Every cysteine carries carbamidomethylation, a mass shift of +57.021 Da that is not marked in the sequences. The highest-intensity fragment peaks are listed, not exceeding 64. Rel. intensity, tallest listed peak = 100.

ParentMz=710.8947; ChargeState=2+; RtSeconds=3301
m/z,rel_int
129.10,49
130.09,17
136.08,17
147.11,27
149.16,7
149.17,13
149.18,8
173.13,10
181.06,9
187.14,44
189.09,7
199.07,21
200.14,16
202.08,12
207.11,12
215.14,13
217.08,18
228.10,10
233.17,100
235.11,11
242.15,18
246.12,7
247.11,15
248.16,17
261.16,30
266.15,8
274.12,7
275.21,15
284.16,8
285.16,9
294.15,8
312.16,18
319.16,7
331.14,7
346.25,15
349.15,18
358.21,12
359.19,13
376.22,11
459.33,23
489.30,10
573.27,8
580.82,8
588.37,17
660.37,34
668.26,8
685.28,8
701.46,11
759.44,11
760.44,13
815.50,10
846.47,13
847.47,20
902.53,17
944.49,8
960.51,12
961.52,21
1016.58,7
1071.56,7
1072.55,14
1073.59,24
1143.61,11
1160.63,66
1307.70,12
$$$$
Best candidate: IFSGNSNLELAKK
Match probability: 99%
Competing matches: none in contention
PTMs: none
Molecular formula: C63H105N17O20
Calculated monoisotopic mass: 1419.7722 Da
Mass error: +1.9 ppm
Backbone bonds with an ion: 12 of 12
Organism: Fusobacterium nucleatum
Interpreted peaks:
147.11,y1
275.21,y2
346.25,y3
459.33,y4
588.37,y5
701.46,y6
815.50,y7
902.53,y8
1016.58,y9
1073.59,y10
1160.63,y11
580.82,y11(2+)
1307.70,y12
261.16,b2
129.10,y1-18
130.09,y1-17
1143.61,y11-17
233.17,a2
Further peaks fit a co-eluting peptide: ESIQNSVGNLQTK [z=2] - b2 217.08, y2 248.16, y3 376.22, y4 489.30, y6 660.37, y7 759.44, y8 846.47, y9 960.51

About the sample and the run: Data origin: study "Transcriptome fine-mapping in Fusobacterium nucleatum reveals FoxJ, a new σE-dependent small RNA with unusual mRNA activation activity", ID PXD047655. Species: Fusobacterium nucleatum subsp. nucleatum ATCC 23726. Conditions of this sample: strain: ATCC 23726; material: cells; genome: NZ_CP028109.1. Proteolysis was carried out with trypsin. Data were collected with HCD fragmentation on Orbitrap Fusion.